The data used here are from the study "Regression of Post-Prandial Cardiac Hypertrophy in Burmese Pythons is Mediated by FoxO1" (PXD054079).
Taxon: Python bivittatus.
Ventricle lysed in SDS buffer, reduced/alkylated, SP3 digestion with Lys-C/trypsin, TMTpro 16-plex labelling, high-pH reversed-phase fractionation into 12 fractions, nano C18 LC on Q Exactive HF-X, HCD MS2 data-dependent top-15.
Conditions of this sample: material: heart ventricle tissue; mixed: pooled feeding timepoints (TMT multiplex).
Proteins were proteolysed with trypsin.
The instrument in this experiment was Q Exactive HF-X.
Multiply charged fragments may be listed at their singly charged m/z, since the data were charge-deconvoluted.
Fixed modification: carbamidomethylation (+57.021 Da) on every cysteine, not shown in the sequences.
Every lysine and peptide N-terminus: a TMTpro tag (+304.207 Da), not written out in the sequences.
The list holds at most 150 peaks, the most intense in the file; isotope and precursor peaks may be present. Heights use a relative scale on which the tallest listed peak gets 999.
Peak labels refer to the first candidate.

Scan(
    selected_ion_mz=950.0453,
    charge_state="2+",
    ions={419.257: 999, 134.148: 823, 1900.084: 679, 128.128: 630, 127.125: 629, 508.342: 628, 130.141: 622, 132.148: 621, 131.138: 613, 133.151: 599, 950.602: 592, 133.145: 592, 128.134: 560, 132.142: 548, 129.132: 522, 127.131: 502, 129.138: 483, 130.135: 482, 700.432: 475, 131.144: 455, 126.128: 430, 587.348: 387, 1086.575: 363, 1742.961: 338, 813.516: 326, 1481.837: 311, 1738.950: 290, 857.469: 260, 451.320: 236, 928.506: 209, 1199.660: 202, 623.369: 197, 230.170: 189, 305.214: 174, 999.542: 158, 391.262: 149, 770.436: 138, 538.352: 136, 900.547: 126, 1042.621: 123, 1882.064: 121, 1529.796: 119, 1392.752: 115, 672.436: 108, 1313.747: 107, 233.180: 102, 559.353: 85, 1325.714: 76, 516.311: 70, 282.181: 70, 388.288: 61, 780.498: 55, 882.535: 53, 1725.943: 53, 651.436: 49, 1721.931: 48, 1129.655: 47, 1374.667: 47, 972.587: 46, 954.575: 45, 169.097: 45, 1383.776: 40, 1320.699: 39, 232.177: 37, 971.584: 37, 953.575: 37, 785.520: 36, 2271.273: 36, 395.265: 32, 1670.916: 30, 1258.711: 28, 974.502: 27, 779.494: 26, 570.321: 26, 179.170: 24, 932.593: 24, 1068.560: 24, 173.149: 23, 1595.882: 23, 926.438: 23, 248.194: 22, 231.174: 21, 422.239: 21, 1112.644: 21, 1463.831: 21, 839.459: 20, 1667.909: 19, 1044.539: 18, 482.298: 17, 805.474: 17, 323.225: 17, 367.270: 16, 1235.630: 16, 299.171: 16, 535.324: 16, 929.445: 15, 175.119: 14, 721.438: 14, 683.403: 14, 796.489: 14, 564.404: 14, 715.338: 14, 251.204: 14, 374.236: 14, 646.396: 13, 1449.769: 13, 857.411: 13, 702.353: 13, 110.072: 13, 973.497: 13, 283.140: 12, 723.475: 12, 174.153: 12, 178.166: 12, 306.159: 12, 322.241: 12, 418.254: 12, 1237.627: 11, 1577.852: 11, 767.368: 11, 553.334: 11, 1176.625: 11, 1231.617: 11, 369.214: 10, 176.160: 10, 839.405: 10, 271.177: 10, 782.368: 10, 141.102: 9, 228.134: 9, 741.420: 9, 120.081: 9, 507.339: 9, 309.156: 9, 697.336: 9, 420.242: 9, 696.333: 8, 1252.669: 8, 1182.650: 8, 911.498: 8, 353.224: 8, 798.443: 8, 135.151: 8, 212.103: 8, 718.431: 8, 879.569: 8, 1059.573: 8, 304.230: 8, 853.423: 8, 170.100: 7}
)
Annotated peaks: y1 = 451.32 | y2 = 508.34 | y3 = 623.37 | y4 = 770.44 | y5 = 857.47 | y6 = 928.51 | y7 = 999.54 | y8 = 1086.58 | y9 = 1199.66 | y11 = 1383.78 | b1 = 419.26 | b2 = 516.31 | b3 = 587.35 | b4 = 700.43 | b5 = 813.52 | b6 = 900.55 | b7 = 971.58 | b8 = 1042.62 | b9 = 1129.66 | y5-18 = 839.46 | y8-18 = 1068.56 | b3-17 = 570.32 | b4-17 = 683.40 | b5-17 = 796.49 | b6-18 = 882.54 | b7-18 = 953.58 | b10-18 = 1258.71 | a1 = 391.26 | a3 = 559.35 | a4 = 672.44 | a5 = 785.52 | int(PA-28) = 141.10 | int(PA) = 169.10 | int(PAL) = 282.18 | int(PALL) = 395.27 | int(PALLS) = 482.30 | int(PALLSA) = 553.33 | imm. F = 120.08 | whole tag = 305.21 | reporter ion = 126.13 | reporter ion = 127.13 | reporter ion = 127.13 | reporter ion = 128.13 | reporter ion = 128.13 | reporter ion = 129.13 | reporter ion = 129.14 | reporter ion = 130.14 | reporter ion = 130.14 | reporter ion = 131.14 | reporter ion = 131.14 | reporter ion = 132.14 | reporter ion = 132.15 | reporter ion = 133.15 | reporter ion = 133.15 | reporter ion = 134.15 | reporter ion = 135.15 | int(PA) 13C = 170.10
Best candidate: NPALLSAASFDGK
Certainty: secure
Molecular formula: C73[13C]14H141N17[15N]4O25
Calculated mass: 1898.0759 Da
Share of listed intensity explained: 76%
Cleavages seen: 12 of 12
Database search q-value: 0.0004
Taxon: Python bivittatus